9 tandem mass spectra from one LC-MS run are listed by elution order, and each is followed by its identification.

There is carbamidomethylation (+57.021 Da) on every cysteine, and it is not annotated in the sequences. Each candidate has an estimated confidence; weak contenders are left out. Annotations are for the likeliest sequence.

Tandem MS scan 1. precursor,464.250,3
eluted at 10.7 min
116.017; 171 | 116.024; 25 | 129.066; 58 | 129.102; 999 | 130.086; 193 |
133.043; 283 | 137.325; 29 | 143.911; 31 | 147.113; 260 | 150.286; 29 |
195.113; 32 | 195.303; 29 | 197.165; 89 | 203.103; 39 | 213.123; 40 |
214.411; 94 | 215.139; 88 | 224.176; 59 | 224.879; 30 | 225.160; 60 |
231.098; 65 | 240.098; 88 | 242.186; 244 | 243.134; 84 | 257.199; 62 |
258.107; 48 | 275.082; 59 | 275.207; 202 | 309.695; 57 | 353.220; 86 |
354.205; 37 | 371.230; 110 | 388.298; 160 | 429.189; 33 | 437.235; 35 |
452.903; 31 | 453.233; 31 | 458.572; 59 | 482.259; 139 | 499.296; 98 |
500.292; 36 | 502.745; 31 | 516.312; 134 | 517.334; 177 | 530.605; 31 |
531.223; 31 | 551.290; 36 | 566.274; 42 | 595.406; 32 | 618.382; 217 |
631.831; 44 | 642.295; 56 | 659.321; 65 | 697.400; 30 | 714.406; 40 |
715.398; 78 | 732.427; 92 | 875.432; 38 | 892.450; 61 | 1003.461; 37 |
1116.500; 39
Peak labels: y1 +K (147.113), y2 +K (275.207), y3 +L (388.298), y4 +E (517.334), y5 +T (618.382), y5^2 (309.695), y6 +N (732.427), y7 +C (892.450), y10^2 +LEQ (631.831), b2 +KL (242.186), b3 +E (371.230), b4 +Q (499.296), b5 +C (659.321), b8 +NTE (1003.461), y1-H2O (129.102), y1-NH3 (130.086), y2-H2O (257.199), y6-H2O (714.406), y6-NH3 (715.398), y7-NH3 (875.432), y9-H2O^2 (566.274), b2-H2O (224.176), b2-NH3 (225.160), b3-H2O (353.220), b3-NH3 (354.205), b4-NH3 (482.259), b5-NH3 (642.295), b7-NH3^2 (429.189), prec-NH3^3 (458.572), internal TE-CO (203.103), internal LE-CO (215.139), internal TE (231.098), internal EQ-H2O (240.098), internal LE (243.134), internal EQ (258.107), internal CN (275.082), internal LEQC (531.223), Imm-C(cam) (133.043)
Sequences that fit:
1. KLEQCNTELKK [0.99]

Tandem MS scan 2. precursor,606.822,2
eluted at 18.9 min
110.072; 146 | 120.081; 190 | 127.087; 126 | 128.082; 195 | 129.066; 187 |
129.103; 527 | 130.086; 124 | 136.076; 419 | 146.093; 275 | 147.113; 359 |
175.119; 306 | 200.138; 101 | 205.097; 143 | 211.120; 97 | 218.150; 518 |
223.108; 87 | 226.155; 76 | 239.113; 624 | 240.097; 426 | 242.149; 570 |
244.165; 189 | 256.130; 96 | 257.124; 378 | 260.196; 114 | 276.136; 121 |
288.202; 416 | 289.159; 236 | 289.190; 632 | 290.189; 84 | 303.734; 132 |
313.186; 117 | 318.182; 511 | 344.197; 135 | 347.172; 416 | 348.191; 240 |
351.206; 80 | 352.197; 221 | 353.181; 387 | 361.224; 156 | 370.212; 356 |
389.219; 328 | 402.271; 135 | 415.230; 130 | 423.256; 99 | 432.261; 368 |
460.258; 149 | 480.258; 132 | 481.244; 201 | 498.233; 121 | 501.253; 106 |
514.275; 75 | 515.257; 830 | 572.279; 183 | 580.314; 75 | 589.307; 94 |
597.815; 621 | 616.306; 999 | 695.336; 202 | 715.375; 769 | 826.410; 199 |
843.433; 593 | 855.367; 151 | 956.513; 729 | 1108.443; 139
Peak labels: y1 +R (175.119), y2 +N (289.159), y4 +PE (515.257), y5 +T (616.306), y6 +V (715.375), y7 +Q (843.433), y8 +L (956.513), b2 +QQ (257.124), b3 +L (370.212), y4-NH3 (498.233), y7-NH3 (826.410), b2-H2O (239.113), b2-NH3 (240.097), b3-H2O (352.197), b3-NH3 (353.181), b4-H2O (480.258), b4-NH3 (481.244), b5-NH3 (580.314), prec-H2O^2 (597.815), internal QL (242.149)
Sequences that fit:
1. QQLQVTPENR [0.99]

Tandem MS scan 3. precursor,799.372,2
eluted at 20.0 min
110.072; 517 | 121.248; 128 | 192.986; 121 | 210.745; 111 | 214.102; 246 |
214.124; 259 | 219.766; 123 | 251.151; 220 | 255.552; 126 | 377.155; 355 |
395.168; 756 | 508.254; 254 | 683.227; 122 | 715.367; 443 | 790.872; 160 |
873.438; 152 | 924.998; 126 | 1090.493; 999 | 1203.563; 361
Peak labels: y7 (715.367), y9 +GT (873.438), y11 +GC (1090.493), y12 +L (1203.563), b3 +EQH (395.168), b4 +L (508.254), b3-H2O (377.155), prec-NH3^2 (790.872), internal HL (251.151), Imm-H (110.072)
Sequences that fit:
1. EQHLGCGTPGLEGSR [0.90]

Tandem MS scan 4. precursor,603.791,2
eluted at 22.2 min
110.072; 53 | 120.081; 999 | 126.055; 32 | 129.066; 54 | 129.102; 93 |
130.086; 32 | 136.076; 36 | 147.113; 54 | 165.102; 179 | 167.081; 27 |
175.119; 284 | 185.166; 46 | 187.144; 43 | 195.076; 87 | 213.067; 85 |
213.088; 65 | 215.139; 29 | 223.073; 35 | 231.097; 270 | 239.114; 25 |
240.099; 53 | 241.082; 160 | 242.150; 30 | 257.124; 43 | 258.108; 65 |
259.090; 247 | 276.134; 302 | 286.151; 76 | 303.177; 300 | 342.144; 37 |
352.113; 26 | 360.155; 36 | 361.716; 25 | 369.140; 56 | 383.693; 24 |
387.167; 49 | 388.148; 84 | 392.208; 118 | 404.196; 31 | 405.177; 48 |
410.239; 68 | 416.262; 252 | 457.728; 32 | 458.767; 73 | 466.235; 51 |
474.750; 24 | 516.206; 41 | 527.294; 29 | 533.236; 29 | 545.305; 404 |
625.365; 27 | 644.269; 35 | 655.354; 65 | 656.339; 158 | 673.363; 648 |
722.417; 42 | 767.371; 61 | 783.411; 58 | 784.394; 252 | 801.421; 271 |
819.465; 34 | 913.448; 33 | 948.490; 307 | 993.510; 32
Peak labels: y1 +R (175.119), y2 +Q (303.177), y3 +I (416.262), y4 +E (545.305), y5 +Q (673.363), y6 +Q (801.421), y7 +F (948.490), y7^2 (474.750), b2 +EE (259.090), y2-NH3 (286.151), y4-H2O (527.294), y5-H2O (655.354), y5-NH3 (656.339), y6-H2O (783.411), y6-NH3 (784.394), y6-H2O^2 (392.208), y7-NH3^2 (466.235), b2-H2O (241.082), b3-H2O (388.148), b4-H2O (516.206), b5-H2O (644.269), a2 (231.097), internal QE-H2O (240.099), internal IQ (242.150), internal QQ (257.124), internal QE (258.108), internal FQ (276.134), internal EFQ-H2O (387.167), internal FQQ (404.196), internal EFQ (405.177), internal EFQQ (533.236), Imm-F (120.081)
Sequences that fit:
1. EEFQQEIQR [0.99]

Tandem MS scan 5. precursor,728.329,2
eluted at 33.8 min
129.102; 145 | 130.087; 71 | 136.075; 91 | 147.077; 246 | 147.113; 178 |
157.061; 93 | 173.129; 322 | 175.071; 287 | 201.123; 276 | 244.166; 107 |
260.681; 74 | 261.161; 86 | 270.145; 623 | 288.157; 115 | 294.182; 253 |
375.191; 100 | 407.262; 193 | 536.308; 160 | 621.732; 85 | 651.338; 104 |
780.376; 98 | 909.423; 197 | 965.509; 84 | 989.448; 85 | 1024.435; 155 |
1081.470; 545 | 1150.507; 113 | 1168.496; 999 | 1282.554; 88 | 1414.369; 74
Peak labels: y1 +K (147.113), y2 +F (294.182), y3 +L (407.262), y4 +E (536.308), y5 +D (651.338), y6 +E (780.376), y7 +E (909.423), y8 +D (1024.435), y9 +G (1081.470), y10 +S (1168.496), b2 +SS (175.071), b3 +L (288.157), b4 +S (375.191), y1-H2O (129.102), y1-NH3 (130.087), y10-H2O (1150.507), b2-H2O (157.061), b3-H2O (270.145), a2 (147.077), internal SL-CO (173.129), internal SL (201.123), internal LF (261.161)
Sequences that fit:
1. SSLSGDEEDELFK [0.99]

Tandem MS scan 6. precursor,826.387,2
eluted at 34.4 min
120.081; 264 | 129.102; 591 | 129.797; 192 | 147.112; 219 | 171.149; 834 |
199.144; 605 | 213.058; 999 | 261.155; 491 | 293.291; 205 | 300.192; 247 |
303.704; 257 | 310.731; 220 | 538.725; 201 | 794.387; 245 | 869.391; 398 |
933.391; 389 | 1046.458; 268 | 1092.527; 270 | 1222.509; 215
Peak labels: y1 +K (147.112), y2 +N (261.155), y7 (933.391), y8 +L (1046.458), b2 +VV (199.144), y1-H2O (129.102), y7-CH4SO (869.391), a2 (171.149), prec-CH4SO^2 (794.387), Imm-F (120.081)
Sequences that fit:
1. VVMEFLHECM[Oxidation]VNK [0.90]

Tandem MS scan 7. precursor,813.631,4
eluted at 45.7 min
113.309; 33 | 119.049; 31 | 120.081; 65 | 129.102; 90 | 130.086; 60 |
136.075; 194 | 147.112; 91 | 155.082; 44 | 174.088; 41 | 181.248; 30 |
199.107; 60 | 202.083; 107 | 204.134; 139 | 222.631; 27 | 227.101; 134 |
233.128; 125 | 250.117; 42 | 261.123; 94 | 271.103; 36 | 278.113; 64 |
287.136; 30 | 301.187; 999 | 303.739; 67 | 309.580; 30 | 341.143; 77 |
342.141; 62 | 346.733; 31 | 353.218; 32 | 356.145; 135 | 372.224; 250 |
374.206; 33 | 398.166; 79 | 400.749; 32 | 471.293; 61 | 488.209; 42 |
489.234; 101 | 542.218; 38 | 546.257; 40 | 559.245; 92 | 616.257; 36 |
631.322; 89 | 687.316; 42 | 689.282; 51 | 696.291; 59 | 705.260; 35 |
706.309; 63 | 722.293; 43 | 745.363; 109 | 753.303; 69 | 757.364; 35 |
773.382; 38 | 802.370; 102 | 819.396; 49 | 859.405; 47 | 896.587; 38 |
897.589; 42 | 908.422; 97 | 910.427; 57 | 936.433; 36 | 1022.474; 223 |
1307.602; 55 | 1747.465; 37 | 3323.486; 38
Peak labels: y1 +K (147.112), y2 +G (204.134), y3 +P (301.187), y4 +A (372.224), y5 +V (471.293), y6 +C (631.322), y7 +N (745.363), y8 +Y (908.422), y9 +N (1022.474), y12 +DGI (1307.602), b2 +NS (202.083), b5 +SAQ (488.209), b6 +A (559.245), b7 +F (706.309), b8 +L (819.396), y1-H2O (129.102), y1-NH3 (130.086), b3-H2O (271.103), b4-H2O (342.141), b6-NH3 (542.218), b7-NH3 (689.282), b8-NH3 (802.370), b9-NH3 (859.405), a2 (174.088), a3 (261.123), internal GP (155.082), internal PE-CO (199.107), internal PE (227.101), internal NY-CO (250.117), internal NY (278.113), internal SAQ (287.136), internal PEN (341.143), internal PEE (356.145), internal PYL (374.206), internal GPEN (398.166), internal PYLD (489.234), internal PYLDG (546.257), internal PEEPY (616.257), Imm-F (120.081), Imm-Y (136.075)
Sequences that fit:
1. NSSAQAFLGPENPEEPYLDGINYNCVAPGK [0.99]

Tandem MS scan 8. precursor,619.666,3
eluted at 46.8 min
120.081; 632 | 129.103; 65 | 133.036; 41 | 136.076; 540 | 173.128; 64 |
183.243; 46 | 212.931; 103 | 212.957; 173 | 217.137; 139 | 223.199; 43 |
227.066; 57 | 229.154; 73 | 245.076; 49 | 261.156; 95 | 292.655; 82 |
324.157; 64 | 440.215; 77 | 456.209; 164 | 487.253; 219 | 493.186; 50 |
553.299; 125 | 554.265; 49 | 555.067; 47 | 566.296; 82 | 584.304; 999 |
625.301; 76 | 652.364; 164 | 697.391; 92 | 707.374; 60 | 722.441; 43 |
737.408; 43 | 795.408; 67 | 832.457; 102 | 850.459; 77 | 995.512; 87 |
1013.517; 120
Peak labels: y2 +NK (261.156), y4 +PE (487.253), y5 +P (584.304), y5^2 (292.655), y6 +L (697.391), b7 (652.364), b9 +PT (850.459), b10 +Y (1013.517), y1-H2O (129.103), y5-H2O (566.296), b9-H2O (832.457), b10-H2O (995.512), internal PPE (324.157), internal PVGGE (440.215), internal PVGGEL (553.299), Imm-F (120.081), Imm-Y (136.076)
Sequences that fit:
1. VPVGGELPTYFLPPENK [0.90]

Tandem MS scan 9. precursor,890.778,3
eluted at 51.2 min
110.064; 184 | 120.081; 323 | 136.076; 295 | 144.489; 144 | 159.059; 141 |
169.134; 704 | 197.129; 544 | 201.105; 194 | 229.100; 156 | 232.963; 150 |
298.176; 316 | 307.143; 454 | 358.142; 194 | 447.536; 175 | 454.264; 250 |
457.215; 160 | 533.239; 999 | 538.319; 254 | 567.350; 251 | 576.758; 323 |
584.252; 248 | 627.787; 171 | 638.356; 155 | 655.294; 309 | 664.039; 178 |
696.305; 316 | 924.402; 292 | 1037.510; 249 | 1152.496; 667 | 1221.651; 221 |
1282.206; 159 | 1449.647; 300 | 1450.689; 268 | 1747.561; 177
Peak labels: y2 +CK (307.143), y4 +PE (533.239), y5 +Y (696.305), y7 +EV (924.402), y9 +PM (1152.496), y9^2 (576.758), y12 +PVT (1449.647), b5 (454.264), b6 +L (567.350), b10 (1037.510), b12 +LA (1221.651), internal PV-CO (169.134), internal PV (197.129), internal PM-CO (201.105), internal PM (229.100), internal PVT (298.176), internal PME (358.142), internal PVLLD (538.319), Imm-Y (136.076)
Sequences that fit:
1. GSPVLLDPEELAPVTPMEVYPECK [0.90]

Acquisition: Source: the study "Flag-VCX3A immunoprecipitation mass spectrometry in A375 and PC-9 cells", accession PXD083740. The analysed material came from Homo sapiens. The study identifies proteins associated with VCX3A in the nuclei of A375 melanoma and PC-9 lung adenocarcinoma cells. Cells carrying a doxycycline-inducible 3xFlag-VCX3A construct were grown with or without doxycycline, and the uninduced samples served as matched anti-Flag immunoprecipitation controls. Sample details: material: nuclear extract; genotype: doxycycline-inducible 3xFlag-VCX3A; extract: anti-Flag immunoprecipitate. The proteins had been digested by trypsin. Acquired on Q Exactive HF with HCD.